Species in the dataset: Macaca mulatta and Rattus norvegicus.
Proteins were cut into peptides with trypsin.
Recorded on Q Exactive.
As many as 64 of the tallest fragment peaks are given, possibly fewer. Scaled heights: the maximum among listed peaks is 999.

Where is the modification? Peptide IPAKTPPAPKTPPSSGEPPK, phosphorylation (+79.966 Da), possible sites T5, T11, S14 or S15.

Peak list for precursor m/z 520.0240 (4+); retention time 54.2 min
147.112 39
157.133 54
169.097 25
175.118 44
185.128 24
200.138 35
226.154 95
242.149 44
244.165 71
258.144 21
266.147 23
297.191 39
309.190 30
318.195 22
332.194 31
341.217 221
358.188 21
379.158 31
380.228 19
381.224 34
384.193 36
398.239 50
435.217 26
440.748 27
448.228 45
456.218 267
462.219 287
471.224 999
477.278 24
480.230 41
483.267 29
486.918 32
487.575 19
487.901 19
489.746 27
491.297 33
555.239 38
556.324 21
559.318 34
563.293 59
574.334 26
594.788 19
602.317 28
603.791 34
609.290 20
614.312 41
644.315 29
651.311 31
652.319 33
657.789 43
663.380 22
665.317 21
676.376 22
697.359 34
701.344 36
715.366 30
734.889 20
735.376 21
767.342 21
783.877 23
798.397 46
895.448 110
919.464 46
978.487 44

The modification sits at T11, so the peptide is IPAKTPPAPKT[+79.9663]PPSSGEPPK. Evidence: y9^2 at 448.228, y8 at 798.397 and y9 at 895.448. Fits T11. Does not fit S14. Compatible with y9^2 at 448.228, y8 at 798.397 and y9 at 895.448: T11. Not compatible: S15. y12^2 at 651.311 and y15^2 at 783.877 can be explained by T11 but not by T5.

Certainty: 95%
Labelled peaks:
341.217: y3
895.448: y9
226.154: y2-H2O
244.165: y2
398.239: int(PAKT)
798.397: y8
448.228: y9^2
978.487: y10-H3PO4
614.312: y6
297.191: int(PAK)
147.112: y1
555.239: int(PPSSGE)
701.344: y7
491.297: int(PPAPK)
651.311: y12^2
602.317: y12-H3PO4^2
489.746: y10-H3PO4^2
266.147: int(PPA)
783.877: y15^2
734.889: y15-H3PO4^2